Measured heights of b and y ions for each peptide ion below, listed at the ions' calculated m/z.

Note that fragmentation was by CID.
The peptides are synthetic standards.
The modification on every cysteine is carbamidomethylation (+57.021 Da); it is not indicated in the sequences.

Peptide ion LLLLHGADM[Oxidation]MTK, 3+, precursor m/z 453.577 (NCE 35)
147.11 , 1 [y1] | 190.10 , 1 [y3²⁺] | 227.18 , 10 [b2] | 248.16 , 1 [y2] | 295.70 , 1 [b5²⁺] | 321.14 , 1 [y5²⁺] | 324.22 , 1 [b6²⁺] | 340.26 , 1 [b3]
359.73 , 1 [b7²⁺] | 417.25 , 1 [b8²⁺] | 453.34 , 1 [b4] | 453.69 , 1 [y8²⁺] | 510.24 , 4 [y9²⁺] | 526.24 , 1 [y4] | 556.29 , 1 [b10²⁺] | 566.78 , 100 [y10²⁺]
590.40 , 1 [b5] | 606.81 , 1 [b11²⁺] | 623.32 , 16 [y11²⁺] | 641.26 , 1 [y5] | 647.42 , 1 [b6] | 712.30 , 1 [y6] | 718.46 , 1 [b7] | 769.32 , 2 [y7]
833.49 , 1 [b8] | 906.38 , 1 [y8] | 1111.56 , 1 [b10]

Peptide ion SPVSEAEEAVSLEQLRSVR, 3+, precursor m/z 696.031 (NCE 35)
259.16 , 1 [y4²⁺] | 284.16 , 5 [b3] | 315.71 , 1 [y5²⁺] | 361.22 , 1 [y3] | 371.19 , 2 [b4] | 379.74 , 1 [y6²⁺] | 444.26 , 1 [y7²⁺] | 500.24 , 4 [b5]
517.32 , 1 [y4] | 544.31 , 6 [y9²⁺] | 571.27 , 4 [b6] | 593.85 , 5 [y10²⁺] | 629.37 , 7 [y11²⁺] | 630.40 , 3 [y5] | 700.31 , 1 [b7] | 758.41 , 18 [y13²⁺]
758.46 , 18 [y6] | 793.93 , 32 [y14²⁺] | 829.36 , 2 [b8] | 858.45 , 27 [y15²⁺] | 863.44 , 1 [b16²⁺] | 887.51 , 1 [y7] | 900.39 , 1 [b9] | 901.97 , 100 [y16²⁺]
906.95 , 2 [b17²⁺] | 951.50 , 36 [y17²⁺] | 956.49 , 2 [b18²⁺] | 999.46 , 1 [b10] | 1000.03 , 1 [y18²⁺] | 1000.59 , 1 [y8] | 1087.62 , 1 [y9] | 1569.76 , 1 [b15]

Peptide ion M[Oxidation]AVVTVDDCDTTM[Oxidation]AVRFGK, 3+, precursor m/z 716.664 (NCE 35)
219.08 , 4 [b2] | 254.16 , 3 [y4²⁺] | 318.15 , 17 [b3] | 339.21 , 1 [y6²⁺] | 351.20 , 1 [y3] | 417.22 , 5 [b4] | 463.25 , 1 [y8²⁺] | 507.30 , 2 [y4]
513.77 , 1 [y9²⁺] | 518.26 , 1 [b5] | 571.29 , 1 [y10²⁺] | 606.37 , 2 [y5] | 617.33 , 2 [b6] | 651.30 , 2 [y11²⁺] | 677.41 , 1 [y6] | 708.82 , 4 [y12²⁺]
732.36 , 1 [b7] | 766.33 , 7 [y13²⁺] | 815.86 , 10 [y14²⁺] | 824.44 , 1 [y7] | 847.39 , 1 [b8] | 866.39 , 46 [y15²⁺] | 899.39 , 1 [b16²⁺] | 915.92 , 100 [y16²⁺]
925.49 , 1 [y8] | 965.46 , 37 [y17²⁺] | 972.93 , 1 [b17²⁺] | 1000.97 , 4 [y18²⁺] | 1001.44 , 4 [b18²⁺] | 1007.42 , 1 [b9] | 1026.54 , 2 [y9] | 1122.44 , 1 [b10]
1141.57 , 1 [y10] | 1223.49 , 1 [b11] | 1301.60 , 1 [y11] | 1324.54 , 1 [b12]

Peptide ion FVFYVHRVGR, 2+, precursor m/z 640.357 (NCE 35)
232.14 , 9 [y2] | 247.14 , 34 [b2] | 312.69 , 11 [y5²⁺] | 331.21 , 37 [y3] | 362.22 , 12 [y6²⁺] | 394.21 , 41 [b3] | 397.21 , 4 [b6²⁺] | 443.75 , 31 [y7²⁺]
475.26 , 9 [b7²⁺] | 487.31 , 43 [y4] | 517.29 , 100 [y8²⁺] | 524.79 , 5 [b8²⁺] | 553.30 , 16 [b9²⁺] | 557.28 , 28 [b4] | 566.82 , 25 [y9²⁺] | 624.37 , 60 [y5]
656.34 , 9 [b5] | 723.44 , 25 [y6] | 793.40 , 21 [b6] | 886.50 , 19 [y7] | 949.50 , 27 [b7] | 1033.57 , 18 [y8] | 1048.57 , 12 [b8] | 1105.59 , 44 [b9]
1132.64 , 5 [y9]

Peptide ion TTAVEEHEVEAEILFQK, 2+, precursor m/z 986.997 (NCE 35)
275.17 , 1 [y2] | 373.21 , 5 [b4] | 422.24 , 42 [y3] | 449.20 , 1 [b8²⁺] | 489.27 , 1 [y8²⁺] | 498.74 , 1 [b9²⁺] | 502.25 , 7 [b5] | 535.32 , 48 [y4]
563.26 , 3 [b10²⁺] | 598.78 , 9 [b11²⁺] | 603.32 , 4 [y10²⁺] | 631.29 , 7 [b6] | 648.41 , 50 [y5] | 663.30 , 39 [b12²⁺] | 671.85 , 18 [y11²⁺] | 719.84 , 15 [b13²⁺]
736.38 , 12 [y12²⁺] | 768.35 , 34 [b7] | 776.38 , 12 [b14²⁺] | 777.45 , 35 [y6] | 848.49 , 73 [y7] | 849.91 , 24 [b15²⁺] | 850.43 , 34 [y14²⁺] | 885.95 , 53 [y15²⁺]
897.39 , 88 [b8] | 913.94 , 3 [b16²⁺] | 996.46 , 38 [b9] | 1076.60 , 95 [y9] | 1125.51 , 74 [b10] | 1196.54 , 41 [b11] | 1205.64 , 86 [y10] | 1325.59 , 93 [b12]
1342.70 , 100 [y11] | 1438.67 , 83 [b13] | 1471.74 , 49 [y12] | 1551.75 , 84 [b14] | 1600.79 , 38 [y13] | 1698.82 , 47 [b15] | 1699.85 , 40 [y14] | 1770.89 , 3 [y15]
1826.88 , 13 [b16]

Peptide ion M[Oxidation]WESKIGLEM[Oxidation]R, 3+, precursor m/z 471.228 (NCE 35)
161.58 , 1 [y2²⁺] | 175.12 , 5 [y1] | 226.10 , 4 [y3²⁺] | 282.64 , 2 [y4²⁺] | 311.15 , 4 [y5²⁺] | 322.15 , 13 [y2] | 334.12 , 26 [b2] | 339.65 , 3 [b5²⁺]
367.70 , 16 [y6²⁺] | 396.19 , 3 [b6²⁺] | 424.70 , 4 [b7²⁺] | 431.74 , 13 [y7²⁺] | 451.20 , 31 [y3] | 463.16 , 19 [b3] | 475.26 , 6 [y8²⁺] | 481.24 , 3 [b8²⁺]
539.78 , 100 [y9²⁺] | 545.77 , 5 [b9²⁺] | 550.20 , 6 [b4] | 564.28 , 11 [y4] | 621.30 , 57 [y5] | 632.82 , 59 [y10²⁺] | 678.29 , 11 [b5] | 734.39 , 13 [y6]
791.38 , 2 [b6] | 848.40 , 2 [b7] | 862.48 , 1 [y7] | 949.51 , 1 [y8] | 961.48 , 1 [b8] | 1090.52 , 1 [b9]

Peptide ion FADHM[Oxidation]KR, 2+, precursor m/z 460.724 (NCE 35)
175.12 , 24 [y1] | 219.11 , 12 [b2] | 236.10 , 1 [b4²⁺] | 294.16 , 100 [y4²⁺] | 303.21 , 8 [y2] | 309.62 , 1 [b5²⁺] | 334.14 , 32 [b3] | 351.67 , 81 [y5²⁺]
387.19 , 22 [y6²⁺] | 450.25 , 15 [y3] | 471.20 , 4 [b4] | 587.31 , 44 [y4] | 618.23 , 6 [b5] | 702.34 , 25 [y5] | 746.33 , 11 [b6] | 773.37 , 41 [y6]

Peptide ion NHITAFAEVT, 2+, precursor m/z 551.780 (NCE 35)
219.13 , 2 [y2] | 252.11 , 1 [b2] | 269.14 , 1 [b5²⁺] | 342.68 , 1 [b6²⁺] | 348.18 , 2 [y3] | 365.19 , 1 [b3] | 378.20 , 1 [b7²⁺] | 419.21 , 2 [y4]
442.72 , 7 [b8²⁺] | 466.24 , 1 [b4] | 492.25 , 100 [b9²⁺] | 537.28 , 2 [b5] | 566.28 , 1 [y5] | 637.32 , 1 [y6] | 684.35 , 3 [b6] | 738.37 , 1 [y7]
755.38 , 4 [b7] | 884.43 , 22 [b8] | 983.49 , 4 [b9] | 988.51 , 1 [y9]

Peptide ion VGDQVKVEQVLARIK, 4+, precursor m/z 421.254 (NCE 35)
147.11 , 1 [y1] | 157.10 , 1 [b2] | 200.81 , 1 [y5³⁺] | 244.17 , 1 [y4²⁺] | 260.20 , 1 [y2] | 272.12 , 1 [b3] | 276.52 , 1 [y7³⁺] | 300.71 , 2 [y5²⁺]
314.18 , 1 [b6²⁺] | 319.53 , 1 [y8³⁺] | 350.25 , 1 [y6²⁺] | 352.56 , 1 [y9³⁺] | 363.71 , 1 [b7²⁺] | 395.26 , 1 [y10³⁺] | 400.18 , 1 [b4] | 414.28 , 1 [y7²⁺]
416.30 , 1 [y3] | 428.23 , 1 [b8²⁺] | 428.28 , 1 [y11³⁺] | 470.96 , 3 [y12³⁺] | 474.94 , 1 [b13³⁺] | 478.80 , 1 [y8²⁺] | 487.34 , 4 [y4] | 492.26 , 3 [b9²⁺]
499.25 , 1 [b5] | 509.31 , 1 [y13³⁺] | 512.64 , 1 [b14³⁺] | 528.31 , 100 [y14³⁺] | 528.33 , 100 [y9²⁺] | 541.80 , 1 [b10²⁺] | 592.38 , 1 [y10²⁺] | 598.34 , 1 [b11²⁺]
600.42 , 3 [y5] | 627.35 , 1 [b6] | 633.86 , 1 [b12²⁺] | 641.91 , 1 [y11²⁺] | 699.49 , 1 [y6] | 705.94 , 1 [y12²⁺] | 711.91 , 1 [b13²⁺] | 726.41 , 1 [b7]
768.45 , 1 [b14²⁺] | 827.55 , 1 [y7] | 855.46 , 1 [b8] | 956.59 , 1 [y8] | 983.52 , 1 [b9]

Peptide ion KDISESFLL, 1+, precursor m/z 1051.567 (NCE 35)
357.21 , 3 [b3] | 392.25 , 1 [y3] | 444.25 , 2 [b4] | 479.29 , 1 [y4] | 573.29 , 11 [b5] | 608.33 , 1 [y5] | 660.32 , 8 [b6] | 695.36 , 1 [y6]
807.39 , 43 [b7] | 808.45 , 2 [y7] | 920.47 , 100 [b8] | 923.47 , 1 [y8]

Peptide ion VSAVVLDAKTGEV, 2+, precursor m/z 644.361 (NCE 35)
187.11 , 1 [b2] | 247.13 , 13 [y2] | 258.14 , 10 [b3] | 304.15 , 2 [y3] | 357.21 , 34 [b4] | 360.18 , 3 [y7²⁺] | 405.20 , 9 [y4] | 442.27 , 6 [b9²⁺]
456.28 , 45 [b5] | 466.26 , 9 [y9²⁺] | 492.79 , 1 [b10²⁺] | 515.79 , 4 [y10²⁺] | 521.30 , 9 [b11²⁺] | 533.29 , 29 [y5] | 551.31 , 40 [y11²⁺] | 569.37 , 72 [b6]
585.82 , 100 [b12²⁺] | 604.33 , 29 [y6] | 684.39 , 19 [b7] | 719.36 , 67 [y7] | 755.43 , 18 [b8] | 832.44 , 83 [y8] | 883.52 , 14 [b9] | 931.51 , 60 [y9]
984.57 , 14 [b10] | 1030.58 , 10 [y10] | 1041.59 , 9 [b11] | 1101.61 , 4 [y11] | 1170.64 , 9 [b12] | 1188.65 , 1 [y12]